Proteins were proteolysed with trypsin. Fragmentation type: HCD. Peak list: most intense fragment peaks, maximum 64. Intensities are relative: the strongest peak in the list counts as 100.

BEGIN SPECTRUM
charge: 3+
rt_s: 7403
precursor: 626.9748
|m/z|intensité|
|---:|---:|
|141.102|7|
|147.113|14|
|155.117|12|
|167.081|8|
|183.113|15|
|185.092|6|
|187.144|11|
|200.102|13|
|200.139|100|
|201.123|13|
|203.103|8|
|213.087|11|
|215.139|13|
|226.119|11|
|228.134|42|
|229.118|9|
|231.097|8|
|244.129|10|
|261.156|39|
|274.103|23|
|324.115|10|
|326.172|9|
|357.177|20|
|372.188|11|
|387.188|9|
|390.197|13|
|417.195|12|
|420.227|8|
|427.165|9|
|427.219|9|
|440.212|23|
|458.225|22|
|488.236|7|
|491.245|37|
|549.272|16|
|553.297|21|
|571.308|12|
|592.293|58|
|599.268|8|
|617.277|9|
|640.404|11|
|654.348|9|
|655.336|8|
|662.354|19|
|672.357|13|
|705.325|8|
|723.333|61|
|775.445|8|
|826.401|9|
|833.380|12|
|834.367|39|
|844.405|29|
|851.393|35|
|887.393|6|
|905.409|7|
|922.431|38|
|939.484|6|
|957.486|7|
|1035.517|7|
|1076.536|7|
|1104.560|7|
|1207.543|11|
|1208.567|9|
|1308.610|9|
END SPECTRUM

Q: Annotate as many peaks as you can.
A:
ion	m/z
y(1)	147.113
internal TT-18	185.092
internal TL-28	187.144
internal AQ	200.102
a(2)	200.139
internal DL-28	201.123
internal TT	203.103
internal ET-18	213.087
internal TL	215.139
b(2)	228.134
internal DL	229.118
internal ET	231.097
y(2)-17	244.129
y(2)	261.156
internal TGD	274.103
b(3)	357.177
y(3)-18	372.188
internal LTGD	387.188
y(3)	390.197
y(7)-18(2+)	417.195
b(4)-18	440.212
b(4)	458.225
y(4)	491.245
b(5)-18	553.297
b(5)	571.308
y(5)	592.293
b(6)-18	654.348
b(6)-17	655.336
b(6)	672.357
y(6)-18	705.325
y(6)	723.333
y(15)(2+)	826.401
y(7)-18	833.380
y(7)-17	834.367
b(8)	844.405
y(7)	851.393
y(8)-17	905.409
y(8)	922.431
b(9)-18	939.484
b(9)	957.486
y(9)	1035.517
y(12)	1308.610

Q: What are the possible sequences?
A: NIETLTGDLAQMTTENK (prob. 0.99)

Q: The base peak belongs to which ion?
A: mz=200.139; ion=a(2); description=the first 2 residues (NI), charge 1+, minus CO

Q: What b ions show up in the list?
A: b2, b3, b4, b5, b6, b8 and b9.

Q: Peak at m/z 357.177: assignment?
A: The annotation at m/z 357.177 is b(3), which stands for the first 3 residues (NIE), charge 1+.